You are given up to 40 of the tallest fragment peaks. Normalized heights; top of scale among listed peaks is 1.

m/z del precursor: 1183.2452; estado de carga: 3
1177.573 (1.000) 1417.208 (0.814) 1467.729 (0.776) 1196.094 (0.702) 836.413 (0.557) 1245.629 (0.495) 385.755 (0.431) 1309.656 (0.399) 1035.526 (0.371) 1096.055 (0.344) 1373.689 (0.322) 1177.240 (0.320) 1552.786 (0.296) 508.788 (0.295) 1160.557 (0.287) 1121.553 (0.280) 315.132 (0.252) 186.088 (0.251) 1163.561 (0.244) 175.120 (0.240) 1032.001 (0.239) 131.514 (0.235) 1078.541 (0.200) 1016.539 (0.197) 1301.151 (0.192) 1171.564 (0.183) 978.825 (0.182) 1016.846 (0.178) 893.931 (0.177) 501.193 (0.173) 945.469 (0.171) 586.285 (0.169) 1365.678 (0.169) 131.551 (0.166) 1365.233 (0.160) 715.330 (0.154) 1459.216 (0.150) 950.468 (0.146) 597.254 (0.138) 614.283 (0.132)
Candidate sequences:
- ANEEGLTSQQVAEKYIDTFYEDMDRLNVLR (very high, 99%)
Modifications: none
Elemental formula: C153H239N41O54S
Error: +5.7 ppm
Bond coverage: 19 of 29
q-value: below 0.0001
Assignments: 175.120 y1, 385.755 y6++, 508.788 y8++, 836.413 y13++, 893.931 y14++, 950.468 y15++, 1032.001 y16++, 1096.055 y17++, 1160.557 y18++, 1196.094 y19++, 1245.629 y20++, 1309.656 y21++, 1373.689 y22++, 1417.208 y23++, 1467.729 y24++, 1552.786 y26++, 1078.541 y27+++, 1121.553 y28+++, 186.088 b2, 315.132 b3, 501.193 b5, 614.283 b6, 715.330 b7, 1301.151 y21-NH3++, 1459.216 y24-NH3++, 597.254 b6-NH3, 586.285 a6, 1177.240 precursor-H2O+++, 1177.573 precursor-NH3+++

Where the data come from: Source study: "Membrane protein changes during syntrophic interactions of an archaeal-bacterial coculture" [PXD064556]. Species listed for the study: Nitratidesulfovibrio vulgaris str. Hildenborough and Methanococcus maripaludis S2. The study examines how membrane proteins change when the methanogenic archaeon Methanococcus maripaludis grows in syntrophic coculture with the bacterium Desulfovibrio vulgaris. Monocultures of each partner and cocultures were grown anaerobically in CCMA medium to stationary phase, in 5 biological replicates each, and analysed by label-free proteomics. Experimental condition: material: whole cells; medium: CCMA medium, anaerobic, 37 °C; time: stationary phase. Proteins were digested with trypsin. Spectra from Orbitrap Exploris 480, fragmentation method HCD.